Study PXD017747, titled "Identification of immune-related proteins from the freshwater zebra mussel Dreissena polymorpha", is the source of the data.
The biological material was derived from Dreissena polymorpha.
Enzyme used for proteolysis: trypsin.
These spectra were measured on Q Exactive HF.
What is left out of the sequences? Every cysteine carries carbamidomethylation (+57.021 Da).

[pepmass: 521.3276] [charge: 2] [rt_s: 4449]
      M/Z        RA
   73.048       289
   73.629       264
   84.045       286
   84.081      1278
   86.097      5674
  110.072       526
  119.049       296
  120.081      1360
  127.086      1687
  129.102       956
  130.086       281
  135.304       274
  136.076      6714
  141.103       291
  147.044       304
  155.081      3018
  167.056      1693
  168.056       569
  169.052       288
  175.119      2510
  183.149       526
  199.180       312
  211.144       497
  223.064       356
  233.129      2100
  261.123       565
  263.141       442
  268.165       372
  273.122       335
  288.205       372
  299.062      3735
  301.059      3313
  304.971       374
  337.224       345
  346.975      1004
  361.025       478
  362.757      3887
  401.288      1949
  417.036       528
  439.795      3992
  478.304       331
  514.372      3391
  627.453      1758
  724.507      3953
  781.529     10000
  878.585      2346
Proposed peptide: YPGPLLLIR
Probability correct: 99%
Alternative assignments: n/a
Mods: none
Molecular formula: C51H84N12O11
Monoisotopic mass: 1040.6383 Da
Precursor mass error: +2.3 ppm
Measured neutral mass: 1040.641 Da
Order not fixed by the main ion series: none
Annotation:
- 86.097: imm(L/I)
- 127.086: internal PG-CO
- 136.076: imm(Y)
- 155.081: internal PG
- 175.119: y1
- 183.149: internal PL-CO
- 211.144: internal PL
- 233.129: a2
- 261.123: b2
- 268.165: internal GPL
- 288.205: y2
- 362.757: y6++
- 401.288: y3
- 439.795: y8++
- 478.304: internal PGPLL
- 514.372: y4
- 627.453: y5
- 724.507: y6
- 781.529: y7
- 878.585: y8